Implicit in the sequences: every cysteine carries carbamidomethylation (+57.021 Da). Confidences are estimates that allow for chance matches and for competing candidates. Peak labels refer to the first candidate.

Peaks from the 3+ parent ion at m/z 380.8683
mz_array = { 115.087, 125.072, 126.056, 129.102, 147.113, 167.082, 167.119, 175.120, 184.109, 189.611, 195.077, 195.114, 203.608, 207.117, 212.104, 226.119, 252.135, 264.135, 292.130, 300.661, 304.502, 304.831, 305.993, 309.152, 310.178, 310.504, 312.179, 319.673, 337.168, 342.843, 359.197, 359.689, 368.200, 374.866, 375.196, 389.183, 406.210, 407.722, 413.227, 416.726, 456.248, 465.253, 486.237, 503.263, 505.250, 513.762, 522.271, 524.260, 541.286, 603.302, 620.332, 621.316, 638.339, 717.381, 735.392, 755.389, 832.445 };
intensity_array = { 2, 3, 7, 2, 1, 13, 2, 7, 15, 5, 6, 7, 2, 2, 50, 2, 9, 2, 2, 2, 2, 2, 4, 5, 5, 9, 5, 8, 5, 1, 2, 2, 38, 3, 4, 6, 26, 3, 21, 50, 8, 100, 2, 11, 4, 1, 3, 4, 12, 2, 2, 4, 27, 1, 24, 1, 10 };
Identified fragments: 175.120 y1 +R | 312.179 y2 +H | 413.227 y3 +T | 207.117 y3^2+ | 541.286 y4 +Q | 638.339 y5 +P | 319.673 y5^2+ | 735.392 y6 +P | 368.200 y6^2+ | 832.445 y7 +P | 416.726 y7^2+ | 465.253 y8^2+ +P | 310.504 y8^3+ | 522.271 y9^2+ +N | 212.104 b2 +PN | 406.210 b4 +PP | 503.263 b5 +P | 524.260 y4-NH3 | 620.332 y5-H2O | 621.316 y5-NH3 | 717.381 y6-H2O | 359.197 y6-H2O^2+ | 359.689 y6-NH3^2+ | 407.722 y7-H2O^2+ | 456.248 y8-H2O^2+ | 513.762 y9-NH3^2+ | 195.077 b2-NH3 | 292.130 b3-NH3 | 389.183 b4-NH3 | 486.237 b5-NH3 | 184.109 a2 | 374.866 precursor-H2O^3+ | 375.196 precursor-NH3^3+ | 167.119 int. PP-CO | 195.114 int. PP | 226.119 int. PQ
Ranking: {"PNPPPPQTHR": "secure"}
Modifications: none
Chemical formula: C50H77N17O14
Theoretical neutral mass: 1139.5836 Da
Error: -0.5 ppm
Share of listed intensity explained: 86%
Cleavages seen: 9 of 9
Protein: ERBB receptor feedback inhibitor 1 (ERRFI1, Q9UJM3)
Residues: 235-244
Species: Homo sapiens
Stretches of unproven order: none

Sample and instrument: The biological material was derived from Homo sapiens. Fragmented by HCD.